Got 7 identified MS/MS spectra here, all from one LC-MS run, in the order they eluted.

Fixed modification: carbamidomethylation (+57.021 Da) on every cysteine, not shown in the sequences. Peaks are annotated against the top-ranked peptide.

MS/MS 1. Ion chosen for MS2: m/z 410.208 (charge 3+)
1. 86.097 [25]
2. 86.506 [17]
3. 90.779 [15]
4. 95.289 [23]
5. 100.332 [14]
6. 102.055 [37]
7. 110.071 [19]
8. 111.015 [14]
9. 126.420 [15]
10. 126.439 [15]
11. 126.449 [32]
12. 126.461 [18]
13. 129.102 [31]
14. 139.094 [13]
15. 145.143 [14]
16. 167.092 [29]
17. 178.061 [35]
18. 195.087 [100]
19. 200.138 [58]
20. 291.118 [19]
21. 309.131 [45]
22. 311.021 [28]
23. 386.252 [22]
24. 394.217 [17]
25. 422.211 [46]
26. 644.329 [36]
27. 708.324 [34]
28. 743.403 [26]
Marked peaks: 708.324 [y5+] | 195.087 [b2+ +GH] | 309.131 [b3+ +N] | 422.211 [b4+ +L] | 129.102 [y1-H2O+] | 386.252 [y3-CH4SO+] | 743.403 [y6-CH4SO+] | 291.118 [b3-H2O+] | 167.092 [a2+] | 394.217 [a4+] | 86.097 [Imm-L/I] | 102.055 [Imm-E] | 110.071 [Imm-H]
Candidates:
  GHNLVEEM[+15.9949]RK [high, 90%]

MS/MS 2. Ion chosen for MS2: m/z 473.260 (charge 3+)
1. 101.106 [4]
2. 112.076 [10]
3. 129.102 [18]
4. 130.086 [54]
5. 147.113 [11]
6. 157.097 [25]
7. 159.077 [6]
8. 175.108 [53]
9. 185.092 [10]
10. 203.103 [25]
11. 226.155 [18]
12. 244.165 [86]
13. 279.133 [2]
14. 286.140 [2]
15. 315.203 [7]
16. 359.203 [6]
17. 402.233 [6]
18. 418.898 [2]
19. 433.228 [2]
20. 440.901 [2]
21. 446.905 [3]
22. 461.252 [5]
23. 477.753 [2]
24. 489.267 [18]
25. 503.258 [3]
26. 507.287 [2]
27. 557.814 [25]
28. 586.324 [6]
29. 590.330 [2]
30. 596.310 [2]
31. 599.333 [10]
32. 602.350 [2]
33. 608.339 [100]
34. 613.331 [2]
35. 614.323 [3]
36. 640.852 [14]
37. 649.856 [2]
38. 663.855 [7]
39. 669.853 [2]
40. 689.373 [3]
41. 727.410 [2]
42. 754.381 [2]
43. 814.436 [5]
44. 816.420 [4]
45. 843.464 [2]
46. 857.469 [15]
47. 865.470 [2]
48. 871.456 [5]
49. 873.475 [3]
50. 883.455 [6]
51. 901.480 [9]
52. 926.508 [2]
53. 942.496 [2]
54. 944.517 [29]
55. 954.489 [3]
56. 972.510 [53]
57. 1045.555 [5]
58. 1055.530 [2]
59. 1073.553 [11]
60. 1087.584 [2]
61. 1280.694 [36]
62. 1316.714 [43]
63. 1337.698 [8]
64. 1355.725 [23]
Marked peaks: 147.113 [y1+ +K] | 244.165 [y2+ +P] | 315.203 [y3+ +A] | 402.233 [y4+ +S] | 489.267 [y5+ +S] | 602.350 [y6+ +I] | 689.373 [y7+ +S] | 857.469 [y9+ +PA] | 507.287 [y10++ +R] | 557.814 [y11++ +T] | 608.339 [y12++ +T] | 1316.714 [y13+ +T] | 203.103 [b2+ +TT] | 816.420 [b8+] | 129.102 [y1-H2O+] | 130.086 [y1-NH3+] | 226.155 [y2-H2O+] | 599.333 [y12-H2O++] | 649.856 [y13-H2O++] | 185.092 [b2-H2O+] | 286.140 [b3-H2O+] | 175.108 [a2+] | 159.077 [internal-AS] | 359.203 [internal-TTR] | 101.106 [Imm-K]
Candidates:
  TTTTRPASISSAPK [very high, 99%]

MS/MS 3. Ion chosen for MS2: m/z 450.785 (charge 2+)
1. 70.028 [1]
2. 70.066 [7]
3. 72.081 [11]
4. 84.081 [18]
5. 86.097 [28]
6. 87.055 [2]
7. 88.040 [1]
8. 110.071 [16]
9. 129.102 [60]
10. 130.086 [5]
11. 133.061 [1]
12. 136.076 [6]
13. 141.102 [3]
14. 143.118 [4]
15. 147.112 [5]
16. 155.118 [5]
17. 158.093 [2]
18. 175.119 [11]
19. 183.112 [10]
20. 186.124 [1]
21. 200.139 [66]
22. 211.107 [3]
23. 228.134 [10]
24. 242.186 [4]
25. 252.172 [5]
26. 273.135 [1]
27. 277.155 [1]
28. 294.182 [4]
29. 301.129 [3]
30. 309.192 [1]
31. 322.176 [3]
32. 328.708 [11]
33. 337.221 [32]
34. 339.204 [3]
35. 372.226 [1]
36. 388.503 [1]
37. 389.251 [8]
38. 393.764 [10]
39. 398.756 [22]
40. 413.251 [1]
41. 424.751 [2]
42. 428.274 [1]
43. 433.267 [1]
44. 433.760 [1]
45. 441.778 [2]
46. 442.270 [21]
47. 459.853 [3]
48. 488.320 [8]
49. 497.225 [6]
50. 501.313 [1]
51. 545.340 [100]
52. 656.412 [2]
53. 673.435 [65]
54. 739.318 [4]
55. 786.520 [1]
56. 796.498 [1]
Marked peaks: 175.119 [y1+ +R] | 389.251 [y3+ +TI] | 488.320 [y4+ +V] | 545.340 [y5+ +G] | 673.435 [y6+ +K] | 337.221 [y6++] | 786.520 [y7+ +L] | 393.764 [y7++] | 228.134 [b2+ +NL] | 413.251 [b4+ +KG] | 158.093 [y1-NH3+] | 372.226 [y3-NH3+] | 656.412 [y6-NH3+] | 328.708 [y6-NH3++] | 211.107 [b2-NH3+] | 339.204 [b3-NH3+] | 87.055 [a1+] | 200.139 [a2+] | 441.778 [precursor-H2O++] | 442.270 [precursor-NH3++] | 186.124 [internal-KG] | 242.186 [internal-LK] | 72.081 [Imm-V] | 84.081 [Imm-K-NH3] | 86.097 [Imm-L/I]
Candidates:
  NLKGVTIR [very high, 99%]

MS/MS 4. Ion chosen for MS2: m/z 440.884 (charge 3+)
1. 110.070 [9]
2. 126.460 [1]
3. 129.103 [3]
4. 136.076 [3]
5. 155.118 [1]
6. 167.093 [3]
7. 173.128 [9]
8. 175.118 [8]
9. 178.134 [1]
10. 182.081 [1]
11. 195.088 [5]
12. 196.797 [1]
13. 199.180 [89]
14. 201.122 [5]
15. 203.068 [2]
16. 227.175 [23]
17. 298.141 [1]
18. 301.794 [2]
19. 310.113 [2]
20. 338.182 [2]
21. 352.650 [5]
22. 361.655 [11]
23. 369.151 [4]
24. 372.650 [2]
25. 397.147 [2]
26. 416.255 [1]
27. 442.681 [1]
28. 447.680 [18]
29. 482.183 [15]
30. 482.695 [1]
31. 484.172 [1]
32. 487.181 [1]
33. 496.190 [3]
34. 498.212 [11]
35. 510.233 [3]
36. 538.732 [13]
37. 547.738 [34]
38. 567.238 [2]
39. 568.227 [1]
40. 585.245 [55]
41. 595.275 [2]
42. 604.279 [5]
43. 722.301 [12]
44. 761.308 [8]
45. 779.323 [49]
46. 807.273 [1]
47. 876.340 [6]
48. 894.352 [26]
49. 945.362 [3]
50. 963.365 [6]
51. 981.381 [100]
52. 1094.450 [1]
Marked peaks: 175.118 [y1+ +R] | 338.182 [y2+ +Y] | 498.212 [y3+ +C] | 585.245 [y4+ +S] | 722.301 [y5+ +H] | 361.655 [y5++] | 779.323 [y6+ +G] | 894.352 [y7+ +D] | 447.680 [y7++] | 981.381 [y8+ +S] | 547.738 [y9++ +L] | 604.279 [y10++ +L] | 227.175 [b2+ +LL] | 567.238 [y4-H2O+] | 352.650 [y5-H2O++] | 761.308 [y6-H2O+] | 876.340 [y7-H2O+] | 963.365 [y8-H2O+] | 538.732 [y9-H2O++] | 595.275 [y10-H2O++] | 199.180 [a2+] | 167.093 [internal-GH-CO] | 173.128 [internal-LS-CO] | 195.088 [internal-GH] | 201.122 [internal-LS] | 203.068 [internal-SD] | 310.113 [internal-DGH] | 397.147 [internal-SDGH] | 110.070 [Imm-H] | 136.076 [Imm-Y]
Candidates:
  LLLSDGHSCYR [very high, 99%]

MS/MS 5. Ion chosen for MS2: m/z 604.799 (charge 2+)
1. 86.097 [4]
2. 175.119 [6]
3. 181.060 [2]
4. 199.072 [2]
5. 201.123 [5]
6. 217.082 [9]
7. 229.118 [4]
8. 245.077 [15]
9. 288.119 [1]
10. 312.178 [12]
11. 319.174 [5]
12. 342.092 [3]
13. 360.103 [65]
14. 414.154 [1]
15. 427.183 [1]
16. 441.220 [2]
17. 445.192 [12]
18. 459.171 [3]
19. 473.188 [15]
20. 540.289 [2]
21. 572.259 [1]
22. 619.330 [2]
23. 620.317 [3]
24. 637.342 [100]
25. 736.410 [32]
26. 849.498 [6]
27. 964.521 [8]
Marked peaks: 175.119 [y1+ +R] | 312.178 [y2+ +H] | 441.220 [y3+ +E] | 540.289 [y4+ +V] | 637.342 [y5+ +P] | 319.174 [y5++] | 736.410 [y6+ +V] | 849.498 [y7+ +I] | 964.521 [y8+ +D] | 245.077 [b2+ +DE] | 360.103 [b3+ +D] | 473.188 [b4+ +I] | 572.259 [b5+ +V] | 619.330 [y5-H2O+] | 620.317 [y5-NH3+] | 342.092 [b3-H2O+] | 217.082 [a2+] | 445.192 [a4+] | 201.123 [internal-DI-CO] | 229.118 [internal-DI] | 86.097 [Imm-L/I]
Candidates:
  DEDIVPVEHR [very high, 99%]

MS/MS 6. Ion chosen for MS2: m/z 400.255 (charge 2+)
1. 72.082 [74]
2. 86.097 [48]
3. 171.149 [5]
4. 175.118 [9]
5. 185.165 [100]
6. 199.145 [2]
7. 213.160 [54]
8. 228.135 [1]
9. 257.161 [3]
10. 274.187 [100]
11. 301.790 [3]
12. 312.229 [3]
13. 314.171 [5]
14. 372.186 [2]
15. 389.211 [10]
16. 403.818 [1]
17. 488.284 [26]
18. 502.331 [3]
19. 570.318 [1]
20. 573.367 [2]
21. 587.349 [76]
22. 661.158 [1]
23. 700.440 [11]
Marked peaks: 175.118 [y1+ +R] | 274.187 [y2+ +V] | 389.211 [y3+ +D] | 488.284 [y4+ +V] | 587.349 [y5+ +V] | 700.440 [y6+ +L] | 213.160 [b2+ +VL] | 312.229 [b3+ +V] | 257.161 [y2-NH3+] | 372.186 [y3-NH3+] | 570.318 [y5-NH3+] | 185.165 [a2+] | 171.149 [internal-VV-CO] | 199.145 [internal-VV] | 314.171 [internal-VVD] | 72.082 [Imm-V] | 86.097 [Imm-L/I]
Candidates:
  VLVVDVR [very high, 99%]

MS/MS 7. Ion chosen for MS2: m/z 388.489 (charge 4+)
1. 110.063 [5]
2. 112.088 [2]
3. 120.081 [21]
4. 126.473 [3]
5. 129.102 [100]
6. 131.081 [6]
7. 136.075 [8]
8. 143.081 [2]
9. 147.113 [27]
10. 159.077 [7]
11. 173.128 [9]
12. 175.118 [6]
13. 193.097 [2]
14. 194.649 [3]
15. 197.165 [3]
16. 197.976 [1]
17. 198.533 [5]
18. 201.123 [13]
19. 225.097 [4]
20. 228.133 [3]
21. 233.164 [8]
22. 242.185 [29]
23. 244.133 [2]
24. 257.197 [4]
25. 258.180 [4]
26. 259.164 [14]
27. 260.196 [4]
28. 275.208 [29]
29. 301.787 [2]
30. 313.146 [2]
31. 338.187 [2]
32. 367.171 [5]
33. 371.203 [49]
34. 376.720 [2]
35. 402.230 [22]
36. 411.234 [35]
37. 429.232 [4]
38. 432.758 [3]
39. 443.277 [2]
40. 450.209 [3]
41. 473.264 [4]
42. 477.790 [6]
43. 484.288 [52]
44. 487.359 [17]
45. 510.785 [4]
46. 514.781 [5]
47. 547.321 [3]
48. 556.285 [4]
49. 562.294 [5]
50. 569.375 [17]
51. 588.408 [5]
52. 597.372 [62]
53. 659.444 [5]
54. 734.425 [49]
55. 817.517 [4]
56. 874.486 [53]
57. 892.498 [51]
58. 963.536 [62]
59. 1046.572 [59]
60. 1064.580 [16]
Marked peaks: 147.113 [y1+ +K] | 275.208 [y2+ +K] | 194.649 [y3++ +L] | 487.359 [y4+ +V] | 588.408 [y5+ +T] | 659.444 [y6+ +A] | 817.517 [y8+ +SA] | 477.790 [y9++ +H] | 371.203 [b3+ +RVD] | 484.288 [b4+ +L] | 597.372 [b5+ +I] | 734.425 [b6+ +H] | 411.234 [b7++ +S] | 892.498 [b8+ +A] | 963.536 [b9+ +A] | 1064.580 [b10+ +T] | 129.102 [y1-H2O+] | 257.197 [y2-H2O+] | 258.180 [y2-NH3+] | 402.230 [b7-H2O++] | 874.486 [b8-H2O+] | 473.264 [b9-H2O++] | 1046.572 [b10-H2O+] | 569.375 [a5+] | 131.081 [internal-SA-CO] | 143.081 [internal-AA] | 159.077 [internal-SA] | 173.128 [internal-TV-CO] | 201.123 [internal-TV] | 225.097 [internal-HS] | 242.185 [internal-LK] | 367.171 [internal-HSAA] | 112.088 [Imm-R-NH3]
Candidates:
  RVDLIHSAATVLKK [very high, 99%]

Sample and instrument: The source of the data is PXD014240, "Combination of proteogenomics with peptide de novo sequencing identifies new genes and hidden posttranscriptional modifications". Organism(s): Sordaria macrospora. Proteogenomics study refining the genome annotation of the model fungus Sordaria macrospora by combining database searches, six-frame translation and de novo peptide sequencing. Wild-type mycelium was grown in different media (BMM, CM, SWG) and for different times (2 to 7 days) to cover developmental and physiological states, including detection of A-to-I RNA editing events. Sample details: strain: R19027 (wild type); genotype: wild type; genome: PRJNA391581; material: mycelium; time: 7 days; medium: BMM liquid medium; method: trypsin digestion, pH 8. Enzyme used for proteolysis: trypsin.